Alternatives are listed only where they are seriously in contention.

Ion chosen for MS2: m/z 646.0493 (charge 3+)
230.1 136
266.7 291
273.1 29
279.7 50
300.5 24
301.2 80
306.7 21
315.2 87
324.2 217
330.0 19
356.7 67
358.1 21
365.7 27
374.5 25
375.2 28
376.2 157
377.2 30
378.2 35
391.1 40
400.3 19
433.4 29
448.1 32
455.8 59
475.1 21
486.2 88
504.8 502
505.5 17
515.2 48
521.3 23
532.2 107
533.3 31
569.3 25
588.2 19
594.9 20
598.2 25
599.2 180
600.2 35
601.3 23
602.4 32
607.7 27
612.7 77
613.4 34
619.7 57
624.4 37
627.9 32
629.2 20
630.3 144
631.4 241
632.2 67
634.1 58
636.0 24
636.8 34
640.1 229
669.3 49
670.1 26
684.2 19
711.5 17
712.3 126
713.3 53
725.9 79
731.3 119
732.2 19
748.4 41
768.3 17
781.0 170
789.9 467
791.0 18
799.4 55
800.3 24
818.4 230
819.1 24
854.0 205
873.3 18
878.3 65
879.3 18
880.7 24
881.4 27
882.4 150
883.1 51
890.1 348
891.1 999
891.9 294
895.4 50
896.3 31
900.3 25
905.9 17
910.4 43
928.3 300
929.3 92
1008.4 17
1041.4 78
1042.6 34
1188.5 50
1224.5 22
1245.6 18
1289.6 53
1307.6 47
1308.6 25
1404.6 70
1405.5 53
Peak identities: 266.7 -> y2(2+) | 273.1 -> a1 | 301.2 -> b1 | 324.2 -> y3(2+) | 358.1 -> b2 | 376.2 -> y1 | 377.2 -> y1 M+1 | 486.2 -> b3 | 504.8 -> y6(2+) | 532.2 -> y2 | 533.3 -> y2 M+1 | 569.3 -> y7(2+) | 599.2 -> b4 | 600.2 -> b4 M+1 | 612.7 -> y8(2+) | 630.3 -> y3-NH3 | 640.1 -> parent-H2O(3+) | 669.3 -> y9(2+) | 712.3 -> b5 | 713.3 -> b5 M+1 | 725.9 -> y10(2+) | 731.3 -> y4-NH3 | 732.2 -> y4-NH3 M+1 | 748.4 -> y4 | 781.0 -> b12(2+) or y11-H2O(2+) | 789.9 -> y11(2+) | 799.4 -> b6 | 800.3 -> b6 M+1 | 818.4 -> y12(2+) | 895.4 -> y5 | 896.3 -> y5 M+1 | 910.4 -> b7-H2O | 928.3 -> b7 | 929.3 -> b7 M+1 | 1008.4 -> y6 | 1188.5 -> b9 | 1289.6 -> b10 | 1404.6 -> b11 | 1405.5 -> b11 M+1
Rank 1: [TMT6plex]-AGQLLSELFTN[Deamidated]RK[TMT6plex]
Estimated confidence: 50%
Other candidates: [TMT6plex]-AGQLISELFTN[Deamidated]RK[TMT6plex] - 50%
The sequence fits with Ile and with Leu.
Measured neutral mass: 1935.126 Da

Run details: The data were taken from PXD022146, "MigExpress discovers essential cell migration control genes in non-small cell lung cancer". Organism(s): Homo sapiens. Sample details: material: cultured cells (cell lysate); medium: RPMI with 10% FBS. The protease here was trypsin. Spectra from Orbitrap Fusion Lumos, fragmentation method CID. Fragment m/z values are accurate only to about 0.5.